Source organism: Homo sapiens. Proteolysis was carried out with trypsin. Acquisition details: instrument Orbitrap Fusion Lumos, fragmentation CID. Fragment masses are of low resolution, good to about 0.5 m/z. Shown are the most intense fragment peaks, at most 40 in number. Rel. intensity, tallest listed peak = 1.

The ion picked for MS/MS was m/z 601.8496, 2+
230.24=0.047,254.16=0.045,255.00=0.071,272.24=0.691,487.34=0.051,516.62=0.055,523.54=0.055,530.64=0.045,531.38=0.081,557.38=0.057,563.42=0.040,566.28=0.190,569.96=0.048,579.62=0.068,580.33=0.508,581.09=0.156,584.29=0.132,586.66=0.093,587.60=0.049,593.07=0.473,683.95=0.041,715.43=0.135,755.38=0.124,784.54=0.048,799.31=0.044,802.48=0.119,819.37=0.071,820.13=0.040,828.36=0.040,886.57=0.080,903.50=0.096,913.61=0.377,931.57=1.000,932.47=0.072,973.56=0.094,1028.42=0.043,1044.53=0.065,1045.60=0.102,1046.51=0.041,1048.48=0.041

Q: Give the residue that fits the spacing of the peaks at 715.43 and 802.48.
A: Gap 87.05: serine (S), residue mass 87.03.

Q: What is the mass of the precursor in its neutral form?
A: 1201.685 Da. Working: subtract the proton mass 1.00728 from the m/z, then multiply by 2.

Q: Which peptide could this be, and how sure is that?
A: (+229.16)-SLTALSEPR
Reliability: 0.99

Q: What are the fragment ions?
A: 254.16 [y2-H2O], 272.24 [y2], 531.38 [b3], 584.29 [y5-NH3], 593.07 [prec-H2O^2], 715.43 [b5], 755.38 [y7-H2O], 784.54 [b6-H2O], 802.48 [b6], 886.57 [y8], 903.50 [a7], 913.61 [b7-H2O], 931.57 [b7], 932.47 [b7 M+1]

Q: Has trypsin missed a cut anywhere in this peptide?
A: Zero missed sites.

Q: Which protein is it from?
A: Retinoic acid-induced protein 1 (RAI1, Q7Z5J4), residues 1059 to 1067.